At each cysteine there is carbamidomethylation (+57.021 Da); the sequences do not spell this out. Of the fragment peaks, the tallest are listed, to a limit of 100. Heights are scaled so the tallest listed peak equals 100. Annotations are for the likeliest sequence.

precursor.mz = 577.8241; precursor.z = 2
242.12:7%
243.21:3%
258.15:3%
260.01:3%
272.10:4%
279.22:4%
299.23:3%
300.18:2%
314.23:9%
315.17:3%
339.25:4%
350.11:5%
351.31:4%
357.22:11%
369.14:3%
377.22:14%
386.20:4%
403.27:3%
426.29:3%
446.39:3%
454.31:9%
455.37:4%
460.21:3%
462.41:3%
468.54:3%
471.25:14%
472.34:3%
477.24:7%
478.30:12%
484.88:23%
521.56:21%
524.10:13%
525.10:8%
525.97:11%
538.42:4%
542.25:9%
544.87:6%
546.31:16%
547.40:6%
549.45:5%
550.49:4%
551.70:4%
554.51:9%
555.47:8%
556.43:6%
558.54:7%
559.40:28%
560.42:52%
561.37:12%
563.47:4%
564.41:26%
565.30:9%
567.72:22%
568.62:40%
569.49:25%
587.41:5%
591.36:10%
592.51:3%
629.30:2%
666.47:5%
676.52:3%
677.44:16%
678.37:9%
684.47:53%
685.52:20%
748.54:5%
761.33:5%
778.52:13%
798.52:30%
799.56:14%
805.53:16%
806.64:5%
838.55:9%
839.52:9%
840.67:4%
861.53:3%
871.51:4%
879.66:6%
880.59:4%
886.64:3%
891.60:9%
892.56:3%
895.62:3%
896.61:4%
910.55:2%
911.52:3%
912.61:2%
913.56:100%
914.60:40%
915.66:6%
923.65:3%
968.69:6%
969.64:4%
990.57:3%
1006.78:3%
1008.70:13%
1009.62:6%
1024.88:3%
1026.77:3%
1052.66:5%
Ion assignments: y(3) (377.22); y(5) (587.41); y(6) (684.47); y(7) (798.52); y(8) (913.56); y(9) 2+ (521.56); b(3) (357.22); b(4) (471.25); b(7) (778.52); b(8) (879.66); b(9) (1008.70); y(6)-H2O (666.47); b(3)-H2O (339.25); b(4)-NH3 (454.31); b(8)-H2O (861.53); b(9)-H2O (990.57); parent-H2O 2+ (568.62); y(6) iso1 (685.52); y(7) iso1 (799.56); b(8) iso1 (880.59); y(8) iso1 (914.60); b(9) iso1 (1009.62)
Candidate: LKDNPPITEK
Assignment confidence: almost certain
Modifications: none
Calculated mass: 1153.6343 Da
Mass error: -0.6 ppm
Intensity explained: 43%
Backbone bonds with an ion: 8 of 9
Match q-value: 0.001
Protein: Uncharacterized protein (TS59_0409, A0AAE2JTR3)
Measured neutral mass: 1153.634 Da

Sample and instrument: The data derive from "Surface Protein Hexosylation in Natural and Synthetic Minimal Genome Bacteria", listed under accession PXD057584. The study's record names Mycoplasmoides genitalium G37 and Mycoplasma mycoides subsp. capri str. GM12. Conditions of this sample: strain: JCVI-Syn3A; material: membrane-enriched cell fraction; genotype: synthetic minimal genome; medium: SP4 medium with 3 mg/mL maltose; time: stationary phase; extract: trypsin/Lys-C digest, C18 cleanup. Digested with trypsin. The mass spectrometer used for acquisition was LTQ Orbitrap Velos Pro. MS2 resolution: low (0.5 m/z tolerance).